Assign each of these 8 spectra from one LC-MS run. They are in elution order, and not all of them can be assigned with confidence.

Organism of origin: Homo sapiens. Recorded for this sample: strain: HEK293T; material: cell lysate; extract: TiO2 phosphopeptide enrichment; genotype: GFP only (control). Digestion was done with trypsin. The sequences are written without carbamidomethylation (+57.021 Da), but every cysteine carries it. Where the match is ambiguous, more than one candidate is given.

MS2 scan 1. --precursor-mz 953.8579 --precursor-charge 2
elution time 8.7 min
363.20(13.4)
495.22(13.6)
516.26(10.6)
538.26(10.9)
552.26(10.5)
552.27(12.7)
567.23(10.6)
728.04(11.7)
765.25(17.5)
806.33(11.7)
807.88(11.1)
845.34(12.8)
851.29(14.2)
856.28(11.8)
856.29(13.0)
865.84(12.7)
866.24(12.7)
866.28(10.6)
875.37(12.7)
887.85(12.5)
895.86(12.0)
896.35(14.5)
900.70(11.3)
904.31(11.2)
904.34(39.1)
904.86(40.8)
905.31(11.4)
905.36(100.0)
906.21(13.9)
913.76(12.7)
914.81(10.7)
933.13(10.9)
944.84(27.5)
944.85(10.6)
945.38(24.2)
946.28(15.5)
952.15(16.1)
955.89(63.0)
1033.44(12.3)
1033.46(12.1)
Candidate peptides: no peptide assigned

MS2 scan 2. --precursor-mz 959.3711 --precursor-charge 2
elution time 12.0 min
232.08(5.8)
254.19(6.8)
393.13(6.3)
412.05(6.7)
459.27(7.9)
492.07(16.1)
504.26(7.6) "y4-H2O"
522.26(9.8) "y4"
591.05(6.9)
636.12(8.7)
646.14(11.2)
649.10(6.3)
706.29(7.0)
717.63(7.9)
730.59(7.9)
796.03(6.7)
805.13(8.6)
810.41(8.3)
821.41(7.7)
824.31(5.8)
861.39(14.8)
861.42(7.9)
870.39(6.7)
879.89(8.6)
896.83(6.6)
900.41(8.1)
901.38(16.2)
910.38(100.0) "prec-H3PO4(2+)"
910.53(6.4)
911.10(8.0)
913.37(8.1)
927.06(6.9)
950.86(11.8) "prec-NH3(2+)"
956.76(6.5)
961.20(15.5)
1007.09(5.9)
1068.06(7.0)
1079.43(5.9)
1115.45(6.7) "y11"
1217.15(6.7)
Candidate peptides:
* SRKS(ph)PS(ph)PAGGGSS(ph)PYSR	0.15
* S(ph)RKS(ph)PSPAGGGSS(ph)PYSR	0.10
* S(ph)RKSPS(ph)PAGGGSS(ph)PYSR	0.10
* SRKSPS(ph)PAGGGS(ph)S(ph)PYSR	0.05
These differ only in where the modification sits.

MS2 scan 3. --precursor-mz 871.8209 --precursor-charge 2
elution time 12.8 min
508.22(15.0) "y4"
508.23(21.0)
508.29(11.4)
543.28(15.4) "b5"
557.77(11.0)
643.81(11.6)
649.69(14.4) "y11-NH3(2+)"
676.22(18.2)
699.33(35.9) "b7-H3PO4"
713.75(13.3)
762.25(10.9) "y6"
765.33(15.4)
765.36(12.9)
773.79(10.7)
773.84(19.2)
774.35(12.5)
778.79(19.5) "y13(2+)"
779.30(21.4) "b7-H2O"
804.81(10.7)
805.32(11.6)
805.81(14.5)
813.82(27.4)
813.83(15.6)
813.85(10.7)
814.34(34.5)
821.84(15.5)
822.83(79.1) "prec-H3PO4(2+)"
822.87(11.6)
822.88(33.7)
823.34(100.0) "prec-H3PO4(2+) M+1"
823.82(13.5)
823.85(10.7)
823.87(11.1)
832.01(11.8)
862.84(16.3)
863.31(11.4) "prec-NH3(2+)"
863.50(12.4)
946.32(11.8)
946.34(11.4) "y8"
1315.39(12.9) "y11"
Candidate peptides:
* GEIKDSS(ph)PSSS(ph)PS(ph)PK	0.50
* GEIKDS(ph)SPSSS(ph)PS(ph)PK	0.15
* GEIKDSS(ph)PSS(ph)SPS(ph)PK	0.10
These differ only in where the modification sits.

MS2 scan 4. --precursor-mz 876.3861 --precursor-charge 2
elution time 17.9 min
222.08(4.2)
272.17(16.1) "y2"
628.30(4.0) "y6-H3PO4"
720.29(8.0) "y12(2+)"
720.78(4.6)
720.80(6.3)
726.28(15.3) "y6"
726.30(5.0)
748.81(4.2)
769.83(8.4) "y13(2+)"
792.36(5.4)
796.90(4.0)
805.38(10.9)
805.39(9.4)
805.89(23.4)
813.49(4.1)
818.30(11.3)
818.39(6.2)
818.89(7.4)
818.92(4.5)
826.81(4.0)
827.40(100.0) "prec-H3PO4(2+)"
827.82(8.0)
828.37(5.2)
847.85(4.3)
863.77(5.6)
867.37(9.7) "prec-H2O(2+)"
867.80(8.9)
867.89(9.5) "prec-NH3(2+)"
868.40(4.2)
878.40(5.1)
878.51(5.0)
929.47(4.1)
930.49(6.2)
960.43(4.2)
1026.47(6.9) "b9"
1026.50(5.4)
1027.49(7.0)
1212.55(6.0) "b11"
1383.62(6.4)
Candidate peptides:
* VNVPEESRN(deam)GET(ph)SPR	0.55

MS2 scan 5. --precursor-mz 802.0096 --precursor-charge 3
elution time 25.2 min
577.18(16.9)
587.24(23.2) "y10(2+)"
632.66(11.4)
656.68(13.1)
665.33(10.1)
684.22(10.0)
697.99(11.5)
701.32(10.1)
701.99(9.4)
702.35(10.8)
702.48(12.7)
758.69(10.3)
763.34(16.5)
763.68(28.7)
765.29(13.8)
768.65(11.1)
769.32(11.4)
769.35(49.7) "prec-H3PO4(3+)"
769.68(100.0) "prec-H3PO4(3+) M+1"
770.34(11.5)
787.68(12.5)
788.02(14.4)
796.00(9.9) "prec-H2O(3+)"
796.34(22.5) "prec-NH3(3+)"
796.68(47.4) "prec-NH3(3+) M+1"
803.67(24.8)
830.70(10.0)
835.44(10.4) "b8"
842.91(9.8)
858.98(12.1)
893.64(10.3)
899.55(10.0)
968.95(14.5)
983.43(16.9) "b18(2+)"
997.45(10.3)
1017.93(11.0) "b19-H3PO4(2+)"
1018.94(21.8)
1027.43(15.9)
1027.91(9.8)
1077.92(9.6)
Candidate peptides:
* VDHGAEIITQS(ph)PGRS(ph)SVAS(ph)PR	0.20
* VDHGAEIITQS(ph)PGRSS(ph)VAS(ph)PR	0.20
These differ only in where the modification sits.

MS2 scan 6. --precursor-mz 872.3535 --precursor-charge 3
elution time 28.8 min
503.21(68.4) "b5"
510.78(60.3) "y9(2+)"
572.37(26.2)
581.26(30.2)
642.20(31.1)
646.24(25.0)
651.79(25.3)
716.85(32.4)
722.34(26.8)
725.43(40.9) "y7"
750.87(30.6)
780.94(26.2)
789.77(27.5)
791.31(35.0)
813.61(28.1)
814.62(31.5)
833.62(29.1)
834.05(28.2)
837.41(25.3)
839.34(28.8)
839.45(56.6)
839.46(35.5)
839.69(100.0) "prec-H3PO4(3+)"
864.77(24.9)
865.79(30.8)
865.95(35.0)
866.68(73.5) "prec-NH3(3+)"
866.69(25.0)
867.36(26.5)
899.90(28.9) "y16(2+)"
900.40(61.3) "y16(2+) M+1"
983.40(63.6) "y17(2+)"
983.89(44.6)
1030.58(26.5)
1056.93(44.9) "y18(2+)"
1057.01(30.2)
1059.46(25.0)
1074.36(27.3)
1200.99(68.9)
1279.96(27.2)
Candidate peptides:
* SQDATFS(ph)PGS(ph)EQAEKS(ph)PGPIVSR	0.45

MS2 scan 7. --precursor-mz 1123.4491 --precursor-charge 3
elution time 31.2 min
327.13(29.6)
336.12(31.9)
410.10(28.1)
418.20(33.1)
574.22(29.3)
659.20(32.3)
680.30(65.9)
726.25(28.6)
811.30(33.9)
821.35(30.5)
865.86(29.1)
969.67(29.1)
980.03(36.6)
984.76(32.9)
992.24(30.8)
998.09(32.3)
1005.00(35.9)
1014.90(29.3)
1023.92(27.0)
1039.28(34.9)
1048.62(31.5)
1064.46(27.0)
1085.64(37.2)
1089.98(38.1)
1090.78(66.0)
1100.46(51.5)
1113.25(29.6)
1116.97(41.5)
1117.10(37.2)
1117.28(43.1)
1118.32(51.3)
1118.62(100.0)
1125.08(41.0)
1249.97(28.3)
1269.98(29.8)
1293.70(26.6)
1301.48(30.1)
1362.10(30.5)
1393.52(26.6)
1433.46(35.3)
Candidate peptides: unassigned

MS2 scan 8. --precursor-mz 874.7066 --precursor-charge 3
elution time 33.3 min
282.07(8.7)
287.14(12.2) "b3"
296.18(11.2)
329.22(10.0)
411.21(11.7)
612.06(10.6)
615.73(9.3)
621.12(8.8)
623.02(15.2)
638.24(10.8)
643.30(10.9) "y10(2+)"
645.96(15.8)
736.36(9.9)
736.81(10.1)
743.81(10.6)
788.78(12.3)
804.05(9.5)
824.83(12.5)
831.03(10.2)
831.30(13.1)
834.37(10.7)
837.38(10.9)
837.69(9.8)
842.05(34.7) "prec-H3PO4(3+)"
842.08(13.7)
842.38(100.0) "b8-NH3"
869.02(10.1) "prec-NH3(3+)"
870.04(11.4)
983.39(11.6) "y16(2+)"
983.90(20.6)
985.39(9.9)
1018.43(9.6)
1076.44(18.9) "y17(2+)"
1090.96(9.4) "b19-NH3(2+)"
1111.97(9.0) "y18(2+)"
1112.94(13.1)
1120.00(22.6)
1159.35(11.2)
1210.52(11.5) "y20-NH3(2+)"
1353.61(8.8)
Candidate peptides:
* NATLAWDSSHSS(ph)IQNS(ph)PKLT(ph)PK	0.10
* NATLAWDSS(ph)HSSIQNS(ph)PKLT(ph)PK	0.10
* NATLAWDS(ph)SHSSIQNS(ph)PKLT(ph)PK	0.10
* NATLAWDSSHS(ph)SIQNS(ph)PKLT(ph)PK	0.10
These differ only in where the modification sits.